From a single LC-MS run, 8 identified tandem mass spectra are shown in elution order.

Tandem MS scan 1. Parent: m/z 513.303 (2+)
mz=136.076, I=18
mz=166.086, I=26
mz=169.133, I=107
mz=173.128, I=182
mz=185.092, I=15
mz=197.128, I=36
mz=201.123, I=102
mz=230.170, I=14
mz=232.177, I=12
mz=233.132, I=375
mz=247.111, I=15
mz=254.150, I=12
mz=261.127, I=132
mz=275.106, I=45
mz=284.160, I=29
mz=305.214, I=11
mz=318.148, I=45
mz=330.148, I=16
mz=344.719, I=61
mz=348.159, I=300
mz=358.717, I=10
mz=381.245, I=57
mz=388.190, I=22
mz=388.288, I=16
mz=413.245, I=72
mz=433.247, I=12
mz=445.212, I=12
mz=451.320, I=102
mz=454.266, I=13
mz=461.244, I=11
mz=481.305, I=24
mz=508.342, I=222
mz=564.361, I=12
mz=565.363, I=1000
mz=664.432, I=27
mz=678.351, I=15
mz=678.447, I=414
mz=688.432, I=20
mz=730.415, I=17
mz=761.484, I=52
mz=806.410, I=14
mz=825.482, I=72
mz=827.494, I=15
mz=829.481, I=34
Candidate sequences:
* TVM[Oxidation]IGGK[TMTpro]: high
PTMs: oxidation on M3 and a TMTpro tag on K7
Molecular formula: C38[13C]7H81N9[15N]2O13S
Matched intensity: 85%
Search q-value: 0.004
Neutral mass: 1024.591 Da
Residues whose order the peaks leave open: T1-V2
Fragment matches:
mz,ion
451.32,y1
508.34,y2
565.36,y3
678.45,y4
825.48,y5
413.25,y5 2+
201.12,b2
348.16,b3
461.24,b4
761.48,y5-CH4SO
381.25,y5-CH4SO 2+
454.27,y6-NH3 2+
284.16,b3-CH4SO
330.15,b3-H2O
173.13,a2
433.25,a4
481.31,prec-CH4SO 2+
233.13,internal M[Oxidation]I-CO
247.11,internal VM[Oxidation]
261.13,internal M[Oxidation]I
318.15,internal M[Oxidation]IG
305.21,cleaved tag

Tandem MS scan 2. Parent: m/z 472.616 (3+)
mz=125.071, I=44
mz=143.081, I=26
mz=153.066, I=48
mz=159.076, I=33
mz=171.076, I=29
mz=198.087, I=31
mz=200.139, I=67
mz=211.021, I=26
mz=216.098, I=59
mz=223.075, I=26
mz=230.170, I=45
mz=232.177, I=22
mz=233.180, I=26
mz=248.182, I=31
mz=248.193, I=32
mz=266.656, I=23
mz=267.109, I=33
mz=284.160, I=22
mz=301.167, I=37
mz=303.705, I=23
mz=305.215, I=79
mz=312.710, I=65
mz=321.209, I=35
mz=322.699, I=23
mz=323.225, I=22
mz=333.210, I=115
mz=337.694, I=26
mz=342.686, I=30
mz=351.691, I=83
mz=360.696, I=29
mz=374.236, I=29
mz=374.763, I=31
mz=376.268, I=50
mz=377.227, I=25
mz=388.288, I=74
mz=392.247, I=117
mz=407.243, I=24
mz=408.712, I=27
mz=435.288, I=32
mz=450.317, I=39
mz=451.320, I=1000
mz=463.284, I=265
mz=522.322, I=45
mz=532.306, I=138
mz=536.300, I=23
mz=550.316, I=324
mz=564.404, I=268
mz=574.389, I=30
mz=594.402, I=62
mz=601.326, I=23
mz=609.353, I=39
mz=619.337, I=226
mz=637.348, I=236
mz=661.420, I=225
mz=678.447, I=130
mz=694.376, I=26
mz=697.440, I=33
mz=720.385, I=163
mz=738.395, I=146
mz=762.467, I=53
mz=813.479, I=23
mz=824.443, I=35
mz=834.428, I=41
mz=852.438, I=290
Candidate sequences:
* [TMTpro]-SASSTNLK[TMTpro]: high
PTMs: a TMTpro tag on the N-terminus and a TMTpro tag on K8
Molecular formula: C48[13C]14H108N12[15N]4O20
Matched intensity: 72%
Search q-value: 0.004
Neutral mass: 1414.826 Da
Residues whose order the peaks leave open: none
Fragment matches:
mz,ion
451.32,y1
564.40,y2
678.45,y3
392.25,b1
463.28,b2
550.32,b3
637.35,b4
738.40,b5
852.44,b6
661.42,y3-NH3
762.47,y4-NH3
532.31,b3-H2O
619.34,b4-H2O
720.39,b5-H2O
834.43,b6-H2O
435.29,a2
522.32,a3
609.35,a4
824.44,a6
159.08,internal AS
198.09,internal TN-H2O
216.10,internal TN
305.22,cleaved tag

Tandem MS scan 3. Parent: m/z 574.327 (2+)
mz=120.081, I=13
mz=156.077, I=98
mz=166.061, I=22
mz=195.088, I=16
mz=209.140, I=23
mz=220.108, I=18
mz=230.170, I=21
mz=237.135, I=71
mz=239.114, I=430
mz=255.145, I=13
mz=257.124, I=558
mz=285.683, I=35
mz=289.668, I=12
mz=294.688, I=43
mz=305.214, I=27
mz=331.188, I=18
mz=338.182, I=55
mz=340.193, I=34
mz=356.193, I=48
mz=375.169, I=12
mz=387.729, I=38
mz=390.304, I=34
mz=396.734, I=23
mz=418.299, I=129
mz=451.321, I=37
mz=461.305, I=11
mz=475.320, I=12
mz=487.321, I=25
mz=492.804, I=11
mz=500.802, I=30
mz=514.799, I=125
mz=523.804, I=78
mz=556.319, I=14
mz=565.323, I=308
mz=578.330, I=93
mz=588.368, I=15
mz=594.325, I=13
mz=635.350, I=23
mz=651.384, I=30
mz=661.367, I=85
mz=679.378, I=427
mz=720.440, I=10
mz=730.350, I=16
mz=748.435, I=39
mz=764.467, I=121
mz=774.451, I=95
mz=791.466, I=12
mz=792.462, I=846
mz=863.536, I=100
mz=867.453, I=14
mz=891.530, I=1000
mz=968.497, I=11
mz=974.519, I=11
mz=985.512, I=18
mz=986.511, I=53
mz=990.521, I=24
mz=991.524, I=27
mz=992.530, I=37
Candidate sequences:
* [TMTpro]-IC[Carbamidomethyl]TLVHT: high
PTMs: a TMTpro tag on the N-terminus and carbamidomethylation on C2
Molecular formula: C44[13C]7H87N11[15N]2O14S
Matched intensity: 83%
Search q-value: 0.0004
Neutral mass: 1146.639 Da
Residues whose order the peaks leave open: none
Fragment matches:
mz,ion
257.12,y2
356.19,y3
730.35,y6
418.30,b1
578.33,b2
679.38,b3
792.46,b4
891.53,b5
514.80,b6 2+
239.11,y2-H2O
338.18,y3-H2O
661.37,b3-H2O
774.45,b4-H2O
390.30,a1
651.38,a3
764.47,a4
863.54,a5
565.32,prec-H2O 2+
209.14,internal VH-CO
237.14,internal VH
375.17,internal C[Carbamidomethyl]TL
305.21,cleaved tag

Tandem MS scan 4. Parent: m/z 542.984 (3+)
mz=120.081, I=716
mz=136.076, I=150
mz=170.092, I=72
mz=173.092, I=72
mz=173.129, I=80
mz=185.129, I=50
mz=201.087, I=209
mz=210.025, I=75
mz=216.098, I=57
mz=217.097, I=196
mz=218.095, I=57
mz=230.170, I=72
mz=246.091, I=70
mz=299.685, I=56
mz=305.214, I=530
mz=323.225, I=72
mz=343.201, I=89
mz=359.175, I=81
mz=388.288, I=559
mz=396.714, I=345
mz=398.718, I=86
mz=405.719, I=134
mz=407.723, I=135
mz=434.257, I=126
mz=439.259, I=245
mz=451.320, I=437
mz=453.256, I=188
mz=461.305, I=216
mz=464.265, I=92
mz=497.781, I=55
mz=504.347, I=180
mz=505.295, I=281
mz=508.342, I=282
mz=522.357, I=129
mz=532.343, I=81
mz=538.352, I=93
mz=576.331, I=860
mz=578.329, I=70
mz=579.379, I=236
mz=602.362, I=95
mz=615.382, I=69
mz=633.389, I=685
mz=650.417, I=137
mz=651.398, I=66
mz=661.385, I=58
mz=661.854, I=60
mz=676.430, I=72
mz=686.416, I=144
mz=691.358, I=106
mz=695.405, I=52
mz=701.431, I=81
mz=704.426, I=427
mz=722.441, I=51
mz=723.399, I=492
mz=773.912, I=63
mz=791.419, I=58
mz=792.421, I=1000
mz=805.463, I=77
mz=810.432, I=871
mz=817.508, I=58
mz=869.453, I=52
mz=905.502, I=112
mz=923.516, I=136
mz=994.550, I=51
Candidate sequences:
* [TMTpro]-EAAFSLAE[Dehydrated]AK[TMTpro]: fairly high
PTMs: a TMTpro tag on the N-terminus, dehydration on E8 and a TMTpro tag on K10
Molecular formula: C62[13C]14H121N13[15N]4O21
Matched intensity: 59%
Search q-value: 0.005
Neutral mass: 1625.930 Da
Residues whose order the peaks leave open: none
Fragment matches:
mz,ion
451.32,y1
522.36,y2
633.39,y3
704.43,y4
817.51,y5
434.26,b1
505.30,b2
576.33,b3
723.40,b4
810.43,b5
923.52,b6
994.55,b7
504.35,y2-H2O
615.38,y3-H2O
686.42,y4-H2O
792.42,b5-H2O
905.50,b6-H2O
695.41,a4
185.13,internal LA
120.08,Imm-F
305.21,cleaved tag

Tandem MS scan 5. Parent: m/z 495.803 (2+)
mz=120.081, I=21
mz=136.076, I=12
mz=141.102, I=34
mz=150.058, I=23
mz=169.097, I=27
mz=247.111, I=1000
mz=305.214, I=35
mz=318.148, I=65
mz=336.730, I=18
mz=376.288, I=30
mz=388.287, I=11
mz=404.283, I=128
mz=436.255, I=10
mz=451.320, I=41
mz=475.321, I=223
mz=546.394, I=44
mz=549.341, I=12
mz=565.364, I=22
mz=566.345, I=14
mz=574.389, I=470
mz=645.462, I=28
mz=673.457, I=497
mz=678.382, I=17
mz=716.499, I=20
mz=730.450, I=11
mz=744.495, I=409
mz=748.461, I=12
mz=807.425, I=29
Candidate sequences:
* [TMTpro]-VAVVAPM: high
PTMs: a TMTpro tag on the N-terminus
Molecular formula: C39[13C]7H80N8[15N]2O11S
Matched intensity: 93%
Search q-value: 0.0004
Neutral mass: 989.591 Da
Residues whose order the peaks leave open: none
Fragment matches:
mz,ion
150.06,y1
247.11,y2
318.15,y3
404.28,b1
475.32,b2
574.39,b3
673.46,b4
744.50,b5
376.29,a1
546.39,a3
645.46,a4
716.50,a5
141.10,internal AP-CO
169.10,internal AP
305.21,cleaved tag

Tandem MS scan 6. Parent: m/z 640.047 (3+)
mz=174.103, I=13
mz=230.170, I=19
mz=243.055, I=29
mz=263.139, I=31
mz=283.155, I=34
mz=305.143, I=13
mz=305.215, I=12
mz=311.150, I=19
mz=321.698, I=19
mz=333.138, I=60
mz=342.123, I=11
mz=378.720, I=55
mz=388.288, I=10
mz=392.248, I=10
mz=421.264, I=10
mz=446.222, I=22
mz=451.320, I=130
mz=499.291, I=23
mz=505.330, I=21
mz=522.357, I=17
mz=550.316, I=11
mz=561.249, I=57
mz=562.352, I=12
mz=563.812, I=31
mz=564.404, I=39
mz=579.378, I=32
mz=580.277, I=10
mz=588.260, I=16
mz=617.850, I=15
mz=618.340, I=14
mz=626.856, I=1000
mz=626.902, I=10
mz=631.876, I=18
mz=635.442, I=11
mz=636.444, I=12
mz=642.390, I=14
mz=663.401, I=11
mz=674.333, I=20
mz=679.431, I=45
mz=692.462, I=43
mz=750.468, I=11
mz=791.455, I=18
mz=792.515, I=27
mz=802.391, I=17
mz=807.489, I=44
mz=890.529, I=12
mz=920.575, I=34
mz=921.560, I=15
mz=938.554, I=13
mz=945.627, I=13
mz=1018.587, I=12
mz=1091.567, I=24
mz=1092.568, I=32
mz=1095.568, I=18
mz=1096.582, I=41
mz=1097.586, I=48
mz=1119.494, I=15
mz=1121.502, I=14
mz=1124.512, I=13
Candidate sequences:
* [TMTpro]-SLHNLQEIDLK[TMTpro]: high
PTMs: a TMTpro tag on the N-terminus and a TMTpro tag on K11
Molecular formula: C73[13C]14H146N18[15N]4O25
Matched intensity: 18%
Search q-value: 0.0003
Neutral mass: 1917.119 Da
Residues whose order the peaks leave open: L5-Q6
Fragment matches:
mz,ion
451.32,y1
564.40,y2
679.43,y3
792.52,y4
921.56,y5
392.25,b1
505.33,b2
642.39,b3
321.70,b3 2+
378.72,b4 2+
499.29,b6 2+
563.81,b7 2+
305.22,cleaved tag

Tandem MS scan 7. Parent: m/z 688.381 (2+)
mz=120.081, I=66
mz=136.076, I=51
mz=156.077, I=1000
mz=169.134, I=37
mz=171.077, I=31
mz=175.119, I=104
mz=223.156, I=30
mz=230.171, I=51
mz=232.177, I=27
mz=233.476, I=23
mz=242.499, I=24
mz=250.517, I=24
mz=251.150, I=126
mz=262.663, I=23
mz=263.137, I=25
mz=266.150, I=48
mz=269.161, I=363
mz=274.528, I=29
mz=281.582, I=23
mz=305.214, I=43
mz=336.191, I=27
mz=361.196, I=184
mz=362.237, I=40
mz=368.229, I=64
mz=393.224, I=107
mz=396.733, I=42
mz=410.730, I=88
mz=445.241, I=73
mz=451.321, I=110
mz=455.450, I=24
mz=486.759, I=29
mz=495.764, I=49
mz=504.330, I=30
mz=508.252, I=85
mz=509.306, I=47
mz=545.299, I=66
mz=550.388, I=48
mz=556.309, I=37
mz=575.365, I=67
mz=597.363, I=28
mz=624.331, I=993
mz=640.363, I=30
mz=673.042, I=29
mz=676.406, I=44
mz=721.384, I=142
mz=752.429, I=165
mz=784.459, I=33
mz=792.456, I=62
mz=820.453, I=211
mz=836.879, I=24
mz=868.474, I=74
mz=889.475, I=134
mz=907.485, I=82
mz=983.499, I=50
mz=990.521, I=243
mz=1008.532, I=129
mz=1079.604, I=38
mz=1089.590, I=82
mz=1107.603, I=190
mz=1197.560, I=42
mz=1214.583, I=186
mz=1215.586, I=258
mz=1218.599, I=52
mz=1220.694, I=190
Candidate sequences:
* [TMTpro]-GFDPVSTVLH: high
PTMs: a TMTpro tag on the N-terminus
Molecular formula: C57[13C]7H99N13[15N]2O18
Matched intensity: 65%
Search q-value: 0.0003
Neutral mass: 1374.747 Da
Residues whose order the peaks leave open: none
Fragment matches:
mz,ion
156.08,y1
269.16,y2
368.23,y3
556.31,y5
752.43,y7
362.24,b1
509.31,b2
624.33,b3
721.38,b4
820.45,b5
907.49,b6
1008.53,b7
1107.60,b8
1220.69,b9
251.15,y2-H2O
889.48,b6-H2O
990.52,b7-H2O
1089.59,b8-H2O
792.46,a5
1079.60,a8
597.36,internal PVSTVL
120.08,Imm-F
305.21,cleaved tag

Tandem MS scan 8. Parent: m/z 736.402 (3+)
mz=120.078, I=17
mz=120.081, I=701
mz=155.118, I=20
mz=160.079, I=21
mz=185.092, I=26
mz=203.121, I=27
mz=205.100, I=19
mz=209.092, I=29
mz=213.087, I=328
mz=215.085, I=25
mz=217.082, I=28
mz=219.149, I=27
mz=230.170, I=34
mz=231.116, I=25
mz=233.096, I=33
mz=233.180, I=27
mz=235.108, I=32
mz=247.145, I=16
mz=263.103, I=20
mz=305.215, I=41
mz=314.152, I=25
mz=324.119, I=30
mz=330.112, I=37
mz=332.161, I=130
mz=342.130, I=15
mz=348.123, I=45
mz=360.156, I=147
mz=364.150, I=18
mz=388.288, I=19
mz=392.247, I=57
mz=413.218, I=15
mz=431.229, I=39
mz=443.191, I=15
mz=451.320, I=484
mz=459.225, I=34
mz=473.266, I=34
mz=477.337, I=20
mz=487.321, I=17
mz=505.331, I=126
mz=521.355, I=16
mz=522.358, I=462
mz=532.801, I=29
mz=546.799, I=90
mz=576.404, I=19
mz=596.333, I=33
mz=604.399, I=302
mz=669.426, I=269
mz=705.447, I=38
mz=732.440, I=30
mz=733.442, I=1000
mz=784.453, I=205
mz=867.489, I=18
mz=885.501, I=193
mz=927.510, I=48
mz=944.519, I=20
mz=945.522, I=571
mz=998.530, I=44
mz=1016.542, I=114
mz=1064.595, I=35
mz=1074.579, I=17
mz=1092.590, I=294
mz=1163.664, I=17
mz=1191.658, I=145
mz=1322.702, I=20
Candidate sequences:
* [TMTpro]-SLVEPDFVMTDFAK[TMTpro]: high
PTMs: a TMTpro tag on the N-terminus and a TMTpro tag on K14
Molecular formula: C89[13C]14H161N17[15N]4O29S
Matched intensity: 91%
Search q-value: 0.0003
Neutral mass: 2206.184 Da
Residues whose order the peaks leave open: P5-D6
Fragment matches:
mz,ion
451.32,y1
522.36,y2
669.43,y3
784.45,y4
885.50,y5
1016.54,y6
392.25,b1
505.33,b2
604.40,b3
733.44,b4
945.52,b6
1092.59,b7
1191.66,b8
1322.70,b9
867.49,y5-H2O
998.53,y6-H2O
487.32,b2-H2O
927.51,b6-H2O
1074.58,b7-H2O
477.34,a2
576.40,a3
705.45,a4
1064.60,a7
1163.66,a8
185.09,internal PD-CO
203.12,internal VM-CO
205.10,internal MT-CO
213.09,internal PD
215.09,internal MT-H2O
217.08,internal TD
219.15,internal FV-CO
231.12,internal VM
233.10,internal MT
235.11,internal DF-CO
247.15,internal FV
263.10,internal DF
324.12,internal EPD-H2O
330.11,internal MTD-H2O
342.13,internal EPD
348.12,internal MTD
360.16,internal PDF
364.15,internal TDF
459.23,internal PDFV
120.08,Imm-F
305.22,cleaved tag

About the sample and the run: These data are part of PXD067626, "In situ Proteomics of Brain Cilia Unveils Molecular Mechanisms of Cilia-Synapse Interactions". Sample from Mus musculus. The sample: extract: streptavidin-enriched biotinylated proteins; fraction: fraction 6. For digestion, trypsin was used. Fragmentation by HCD.